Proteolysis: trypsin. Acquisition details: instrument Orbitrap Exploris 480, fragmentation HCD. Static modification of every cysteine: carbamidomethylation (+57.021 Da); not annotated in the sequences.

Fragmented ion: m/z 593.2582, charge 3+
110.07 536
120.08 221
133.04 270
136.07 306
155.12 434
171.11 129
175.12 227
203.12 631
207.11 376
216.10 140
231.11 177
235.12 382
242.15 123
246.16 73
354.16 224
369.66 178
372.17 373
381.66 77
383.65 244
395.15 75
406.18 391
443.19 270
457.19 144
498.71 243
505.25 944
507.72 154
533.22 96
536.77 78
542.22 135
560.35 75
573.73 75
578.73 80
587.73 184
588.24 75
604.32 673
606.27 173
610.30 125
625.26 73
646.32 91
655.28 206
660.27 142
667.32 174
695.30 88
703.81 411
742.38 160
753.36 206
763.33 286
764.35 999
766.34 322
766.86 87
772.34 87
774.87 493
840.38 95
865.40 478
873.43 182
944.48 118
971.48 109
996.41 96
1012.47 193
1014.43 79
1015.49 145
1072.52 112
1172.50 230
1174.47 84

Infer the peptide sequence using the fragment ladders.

Given a precursor m/z of 593.2582 and a charge of 3+, the neutral mass equals 1776.753 Da.

y series, read from the C-terminus, beginning at water plus a proton (19.018):
y1 175.12: +156.10 = R
y2 246.16: +71.04 = A
y3 406.18: +160.02 = C(+57.02)
y4 505.25: +99.07 = V
y5 604.32: +99.07 = V
y6 764.35: +160.03 = C(+57.02)
y7 865.40: +101.05 = T
y8 1012.47: +147.07 = F
y9 1172.50: +160.03 = C(+57.02)
MH+ - last y ion: 605.26 = a stretch of undetermined residues

The b ladder begins at 1.007 (a proton) and is read from the N-terminus:
b(n) 372.17: +371.16 = a stretch of undetermined residues
b(n) 606.27: +234.10 = possibly A + Y, or F + S, or H + P (order not shown)
b(n) 1014.43: +408.16 = a stretch of undetermined residues
b(n) 1174.47: +160.04 = C(+57.02)

These singly charged ions give only part of the sequence: <371.16><234.10>CFTCVVCAR.

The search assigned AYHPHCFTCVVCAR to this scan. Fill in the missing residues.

371.16 Da is AYH, whose residues add up to 371.159.
234.10 Da is PH, whose residues add up to 234.112.
Its calculated mass is 1776.765 Da, and the precursor gives 1776.753.

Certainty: very high, 99%
Identified fragments:
m/z 175.12: y1
m/z 246.16: y2
m/z 406.18: y3
m/z 505.25: y4
m/z 604.32: y5
m/z 764.35: y6
m/z 865.40: y7
m/z 1012.47: y8
m/z 1172.50: y9
m/z 655.28: y10^2
m/z 703.81: y11^2
m/z 772.34: y12^2
m/z 372.17: b3
m/z 606.27: b5
m/z 383.65: b6^2
m/z 457.19: b7^2
m/z 1014.43: b8
m/z 507.72: b8^2
m/z 1174.47: b9
m/z 587.73: b9^2
m/z 695.30: y11-NH3^2
m/z 763.33: y12-H2O^2
m/z 354.16: b3-H2O
m/z 996.41: b8-H2O
m/z 498.71: b8-H2O^2
m/z 578.73: b9-H2O^2
m/z 207.11: a2
m/z 235.12: internal-HP
m/z 395.15: internal-PHC
m/z 110.07: imm. H
m/z 120.08: imm. F
m/z 133.04: imm. C(cam)
m/z 136.07: imm. Y